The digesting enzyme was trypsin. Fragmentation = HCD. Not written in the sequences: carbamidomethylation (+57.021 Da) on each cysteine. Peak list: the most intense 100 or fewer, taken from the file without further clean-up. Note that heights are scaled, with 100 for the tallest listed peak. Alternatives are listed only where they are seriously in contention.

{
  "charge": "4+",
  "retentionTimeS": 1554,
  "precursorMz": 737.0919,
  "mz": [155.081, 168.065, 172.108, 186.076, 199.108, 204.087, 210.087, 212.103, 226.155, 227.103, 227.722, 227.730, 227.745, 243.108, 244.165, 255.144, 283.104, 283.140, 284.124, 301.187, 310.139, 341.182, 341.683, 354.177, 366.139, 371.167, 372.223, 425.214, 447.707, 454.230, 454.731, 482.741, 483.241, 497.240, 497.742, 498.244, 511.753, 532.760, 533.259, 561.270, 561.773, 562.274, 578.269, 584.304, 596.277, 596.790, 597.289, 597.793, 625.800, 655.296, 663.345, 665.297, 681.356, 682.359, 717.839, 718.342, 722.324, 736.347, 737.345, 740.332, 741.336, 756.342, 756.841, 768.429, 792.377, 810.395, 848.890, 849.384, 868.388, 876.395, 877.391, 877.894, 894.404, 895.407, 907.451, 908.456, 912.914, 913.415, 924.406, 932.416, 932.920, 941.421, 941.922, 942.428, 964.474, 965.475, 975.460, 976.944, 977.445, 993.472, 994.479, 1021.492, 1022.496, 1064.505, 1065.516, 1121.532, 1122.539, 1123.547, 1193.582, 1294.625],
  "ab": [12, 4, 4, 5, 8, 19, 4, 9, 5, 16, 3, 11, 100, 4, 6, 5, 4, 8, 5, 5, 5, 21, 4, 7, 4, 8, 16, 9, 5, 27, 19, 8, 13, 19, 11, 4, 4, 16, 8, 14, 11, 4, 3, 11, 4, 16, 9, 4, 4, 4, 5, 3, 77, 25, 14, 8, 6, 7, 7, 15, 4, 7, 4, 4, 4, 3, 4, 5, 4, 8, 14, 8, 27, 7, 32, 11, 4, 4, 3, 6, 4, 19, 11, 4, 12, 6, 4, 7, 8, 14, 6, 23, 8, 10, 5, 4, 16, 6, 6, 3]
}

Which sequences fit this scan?
GPGAAAGGGSGPGVAGAGNAGCTATGGPEPPDAGPK
Chance of being right: 0.98
Alternative assignments: none

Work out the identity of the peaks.
155.08 -> b2; 199.11 -> int(PE-CO); 212.10 -> b3; 226.16 -> y2-H2O; 227.10 -> int(PE); 243.11 -> int(AGN); 244.17 -> y2; 255.14 -> a4; 283.14 -> b4; 284.12 -> int(GPE); 301.19 -> y3; 310.14 -> int(PPD); 341.18 -> y7^2; 341.68 -> y7^2 isotope; 354.18 -> b5; 372.22 -> y4; 425.21 -> b6; 454.23 -> y9^2; 454.73 -> y9^2 isotope; 482.74 -> y10^2; 578.27 -> b9-H2O; 584.30 -> y6; 596.28 -> b9; 663.35 -> y7-H2O; 665.30 -> b10-H2O; 681.36 -> y7; 682.36 -> y7 isotope; 722.32 -> b11-H2O; 740.33 -> b11; 741.34 -> b11 isotope; 756.34 -> y16^2; 756.84 -> y16^2 isotope; 810.40 -> y8; 848.89 -> y18^2; 868.39 -> y19-H2O^2; 876.40 -> b13-H2O; 877.39 -> y19^2; 877.89 -> y19^2 isotope; 894.40 -> b13; 895.41 -> b13 isotope; 907.45 -> y9; 908.46 -> y9 isotope; 912.91 -> y20^2; 913.42 -> y20^2 isotope; 932.42 -> y21-H2O^2; 932.92 -> y21-H2O^2 isotope; 941.42 -> y21^2; 941.92 -> y21^2 isotope; 942.43 -> y21^2 2nd isotope; 964.47 -> y10; 965.48 -> a14; 975.46 -> b14-H2O; 976.94 -> y22^2; 977.45 -> y22^2 isotope; 993.47 -> b14; 994.48 -> b14 isotope; 1021.49 -> y11; 1022.50 -> y11 isotope; 1064.51 -> b15; 1065.52 -> b15 isotope; 1121.53 -> b16; 1122.54 -> y12; 1123.55 -> y12 isotope; 1193.58 -> y13; 1294.63 -> y14

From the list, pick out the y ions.
y2, y3, y4, y6, y7, y8, y9, y10, y11, y12, y13, y14, y16, y18, y19, y20, y21 and y22.

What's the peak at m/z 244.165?
m/z 244.165 is identified as y2, representing the last 2 residues (PK), charge 1+.

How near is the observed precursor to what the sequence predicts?
The calculated m/z comes out at 737.0915, for an error of +0.5 ppm.